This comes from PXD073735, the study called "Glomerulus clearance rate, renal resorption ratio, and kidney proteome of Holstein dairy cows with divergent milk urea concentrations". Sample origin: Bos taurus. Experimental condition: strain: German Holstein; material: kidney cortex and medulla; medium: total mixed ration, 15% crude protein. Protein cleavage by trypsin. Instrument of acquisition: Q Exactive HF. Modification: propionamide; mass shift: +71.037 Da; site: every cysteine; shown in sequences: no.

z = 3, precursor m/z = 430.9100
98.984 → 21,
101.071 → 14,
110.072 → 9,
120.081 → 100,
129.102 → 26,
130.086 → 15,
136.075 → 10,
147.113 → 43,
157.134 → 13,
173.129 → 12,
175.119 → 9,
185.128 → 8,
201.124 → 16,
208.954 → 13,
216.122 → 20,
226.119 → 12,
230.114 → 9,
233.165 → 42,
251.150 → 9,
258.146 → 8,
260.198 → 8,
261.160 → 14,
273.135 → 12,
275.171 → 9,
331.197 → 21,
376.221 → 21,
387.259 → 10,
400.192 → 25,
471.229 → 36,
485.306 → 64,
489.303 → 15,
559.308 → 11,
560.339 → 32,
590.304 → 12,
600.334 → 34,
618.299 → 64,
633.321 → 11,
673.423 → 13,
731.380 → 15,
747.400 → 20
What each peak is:
| m/z | ion |
|---|---|
| 101.071 | immonium Q |
| 120.081 | immonium F |
| 129.102 | y1-H2O |
| 130.086 | y1-NH3 |
| 147.113 | y1 |
| 157.134 | internal-LA-CO |
| 185.128 | internal-LA |
| 230.114 | internal-TQ |
| 233.165 | internal-FL-CO |
| 258.146 | y2-NH3 |
| 261.160 | internal-FL |
| 275.171 | y2 |
| 376.221 | y3 |
| 400.192 | b3 |
| 471.229 | b4 |
| 489.303 | y4 |
| 560.339 | y5 |
| 590.304 | a5 |
| 618.299 | b5 |
| 673.423 | y6 |
| 731.380 | b6 |
Likeliest peptide: RQDAFLALTQK 99%
Elemental formula: C57H95N17O17 | Share of listed intensity explained: 63% | Backbone bonds with an ion: 8 of 10 | Protein match: leucine--tRNA ligase (LARS2, E1B768) | Position in protein: 419-429 | Taxon: Bos taurus | Observed mass: 1289.708 Da | Residues whose order the peaks leave open: R1-D3